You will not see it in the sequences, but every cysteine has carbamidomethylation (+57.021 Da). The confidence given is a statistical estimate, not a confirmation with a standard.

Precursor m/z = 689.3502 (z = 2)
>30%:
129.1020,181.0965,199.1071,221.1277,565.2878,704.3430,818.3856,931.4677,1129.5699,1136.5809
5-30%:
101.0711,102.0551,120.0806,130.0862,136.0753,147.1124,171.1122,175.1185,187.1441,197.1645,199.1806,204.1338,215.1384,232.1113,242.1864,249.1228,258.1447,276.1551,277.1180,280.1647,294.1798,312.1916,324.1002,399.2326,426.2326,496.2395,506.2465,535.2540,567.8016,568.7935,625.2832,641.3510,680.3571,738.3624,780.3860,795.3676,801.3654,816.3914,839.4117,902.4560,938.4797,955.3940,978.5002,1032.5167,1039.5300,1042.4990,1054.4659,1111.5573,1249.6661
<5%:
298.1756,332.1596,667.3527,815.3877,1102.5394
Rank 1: TFPTINPTTEEK (99%)
PTMs: none | Chemical formula: C61H96N14O22 | Explained intensity: 65% | Protein match: Retinal dehydrogenase 1-like (LOC116289168, A0A6P8HH62)
Peak annotations:
y1	147.1124
y2	276.1551
y4	506.2465
y6	704.3430
y7	818.3856
y8	931.4677
y9	1032.5167
y10	1129.5699
y10(2+)	565.2878
b2	249.1228
b10	1102.5394
y1-18	129.1020
y1-17	130.0862
y2-18	258.1447
y7-17	801.3654
y10-18	1111.5573
a2	221.1277
internal-PT-28	171.1122
internal-PT-18	181.0965
internal-TI-28	187.1441
internal-PT	199.1071
internal-TI	215.1384
internal-PTI-18	294.1798
internal-PTI	312.1916
internal-PTIN	426.2326
immonium E	102.0551
immonium F	120.0806
Probably mixed in: KLPTVTLEYEGK, 2+, precursor 689.38. Ions: y2 204.1338, b2 242.1864, y4 496.2395, y5 625.2832, y6 738.3624, y7 839.4117, y8 938.4797, y9 1039.5300, y10 1136.5809, y11 1249.6661

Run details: The sample derives from Actinia fragacea. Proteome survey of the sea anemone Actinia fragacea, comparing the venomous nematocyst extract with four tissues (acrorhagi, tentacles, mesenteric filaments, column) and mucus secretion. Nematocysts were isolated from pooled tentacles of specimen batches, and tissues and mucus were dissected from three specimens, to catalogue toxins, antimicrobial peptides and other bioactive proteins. SDT lysis with sonication (tissues homogenised), FASP with trypsin digestion, C18 desalting; nano-LC-MS/MS on PepMap C18 column, Q Exactive HF, positive mode, data-dependent top-15 acquisition. The sample: material: nematocysts; extract: SDT buffer protein extract, trypsin digest. Digestion of the proteins employed trypsin. What were the spectra measured on? Q Exactive HF.